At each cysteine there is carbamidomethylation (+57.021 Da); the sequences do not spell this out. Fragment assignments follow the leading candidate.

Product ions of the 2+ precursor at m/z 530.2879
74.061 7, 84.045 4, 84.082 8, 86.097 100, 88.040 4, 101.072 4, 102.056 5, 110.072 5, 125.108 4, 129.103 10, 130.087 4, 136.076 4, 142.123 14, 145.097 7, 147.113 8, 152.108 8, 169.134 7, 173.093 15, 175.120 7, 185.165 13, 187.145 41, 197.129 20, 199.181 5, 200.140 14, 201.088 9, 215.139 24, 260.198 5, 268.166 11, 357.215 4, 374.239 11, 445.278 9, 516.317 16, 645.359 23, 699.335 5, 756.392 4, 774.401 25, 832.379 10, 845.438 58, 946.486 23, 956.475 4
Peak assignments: 74.061: T immonium, 84.045: E-H2O immonium, 84.082: K-NH3 immonium, 86.097: L/I immonium, 102.056: E immonium, 129.103: y_1-H2O, 130.087: y_1-NH3, 145.097: internal-TA-CO, 147.113: y_1, 173.093: internal-TA, 187.145: a_2, 197.129: b_2-H2O, 201.088: internal-AE, 215.139: b_2, 260.198: y_2, 268.166: b_3-H2O, 357.215: y_3-NH3, 374.239: y_3, 445.278: y_4, 516.317: y_5, 645.359: y_6, 756.392: y_7-H2O, 774.401: y_7, 845.438: y_8, 946.486: y_9
Candidates, best first:
1. LTAEEAANIK [very strong, 99%]
Chemical formula: C45H78N12O17 | Precursor mass error: +0.4 ppm | Share of listed intensity explained: 81% | Cleavages seen: 9 of 9 | Source protein: Oxygen-insensitive NAD(P)H nitroreductase (nfsB, A0A7H8UKH5) | Protein positions: 22-31 | Organism: Enterobacter cloacae | Residues the ladder does not order: none

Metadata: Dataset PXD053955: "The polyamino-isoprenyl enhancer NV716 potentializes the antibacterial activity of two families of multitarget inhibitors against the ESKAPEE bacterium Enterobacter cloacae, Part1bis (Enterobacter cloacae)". Derived from Enterobacter cloacae. The sample: strain: ATCC 23355; material: cell lysate; extract: streptavidin enrichment of click-labelled proteins. Enzymatic digestion was performed using trypsin. Acquisition was done on Q Exactive Plus. These are deconvoluted peaks, so an ion of higher charge, the precursor included, can appear at its 1+ m/z.